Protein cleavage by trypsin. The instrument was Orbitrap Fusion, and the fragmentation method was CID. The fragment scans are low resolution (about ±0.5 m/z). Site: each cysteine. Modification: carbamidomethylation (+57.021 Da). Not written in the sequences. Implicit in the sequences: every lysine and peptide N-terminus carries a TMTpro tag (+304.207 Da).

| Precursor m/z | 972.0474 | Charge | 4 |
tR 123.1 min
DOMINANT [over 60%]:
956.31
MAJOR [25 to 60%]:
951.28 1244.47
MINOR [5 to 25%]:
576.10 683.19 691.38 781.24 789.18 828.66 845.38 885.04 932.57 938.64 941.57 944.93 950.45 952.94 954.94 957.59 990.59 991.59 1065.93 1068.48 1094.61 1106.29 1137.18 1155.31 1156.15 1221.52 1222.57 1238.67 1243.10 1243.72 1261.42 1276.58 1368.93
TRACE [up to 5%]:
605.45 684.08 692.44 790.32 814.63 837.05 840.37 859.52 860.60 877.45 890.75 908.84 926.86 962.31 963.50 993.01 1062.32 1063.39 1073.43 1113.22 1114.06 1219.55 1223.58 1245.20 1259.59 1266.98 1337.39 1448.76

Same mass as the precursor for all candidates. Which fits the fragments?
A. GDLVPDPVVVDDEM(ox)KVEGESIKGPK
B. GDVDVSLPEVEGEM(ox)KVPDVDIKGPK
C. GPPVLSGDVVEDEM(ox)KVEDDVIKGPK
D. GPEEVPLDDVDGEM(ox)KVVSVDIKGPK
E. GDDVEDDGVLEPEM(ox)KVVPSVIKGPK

Candidate B. b and y ions matched: 9 for A, 18 for B, 7 for C, 8 for D and 12 for E.

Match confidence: 99%
What each peak is: 605.45 y3, 683.19 y7++, 789.18 y9++, 691.38 b4, 877.45 b6, 990.59 b7, 1155.31 b16++, 1261.42 b18++, 1094.61 b22+++, 859.52 b6-H2O, 576.10 y5++ or b3, 991.59 b7 isotope